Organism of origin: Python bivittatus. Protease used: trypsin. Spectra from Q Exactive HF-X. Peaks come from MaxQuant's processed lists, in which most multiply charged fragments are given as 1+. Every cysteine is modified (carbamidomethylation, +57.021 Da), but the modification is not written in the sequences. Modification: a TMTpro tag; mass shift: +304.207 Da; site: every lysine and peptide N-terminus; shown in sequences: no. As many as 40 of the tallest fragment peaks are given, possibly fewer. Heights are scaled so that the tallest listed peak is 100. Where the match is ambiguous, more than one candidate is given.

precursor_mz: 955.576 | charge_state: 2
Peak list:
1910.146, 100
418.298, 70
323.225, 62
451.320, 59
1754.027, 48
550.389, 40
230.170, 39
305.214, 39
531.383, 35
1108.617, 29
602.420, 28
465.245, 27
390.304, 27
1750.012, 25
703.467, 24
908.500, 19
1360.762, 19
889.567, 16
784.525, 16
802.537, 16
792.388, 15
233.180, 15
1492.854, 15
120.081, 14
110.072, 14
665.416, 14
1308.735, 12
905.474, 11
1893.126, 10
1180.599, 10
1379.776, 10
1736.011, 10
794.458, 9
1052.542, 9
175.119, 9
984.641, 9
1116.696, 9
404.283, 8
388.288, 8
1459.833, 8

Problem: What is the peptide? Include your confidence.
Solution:
#1 IIATVSLNEDVK (confidence 99%)

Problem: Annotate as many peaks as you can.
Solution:
305.214	cleaved tag
390.304	a1
418.298	b1
451.320	y1
531.383	b2
550.389	y2
602.420	b3
665.416	y3
703.467	b4
784.525	b5-H2O
794.458	y4
802.537	b5
889.567	b6
908.500	y5
984.641	b7-H2O
1108.617	y7
1116.696	b8
1308.735	y9
1360.762	b10
1379.776	y10
1459.833	b11
1492.854	y11
1910.146	p

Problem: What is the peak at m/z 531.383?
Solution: The ion at m/z 531.383 is b2, corresponding to the first 2 residues (II), charge 1+.

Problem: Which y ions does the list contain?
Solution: y1, y2, y3, y4, y5, y7, y9, y10 and y11.

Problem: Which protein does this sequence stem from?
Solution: Eukaryotic translation initiation factor 4 gamma 1 isoform X1 (EIF4G1, A0A9F5MUZ6), residues 707 to 718.

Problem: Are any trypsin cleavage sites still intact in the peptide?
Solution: The peptide contains none.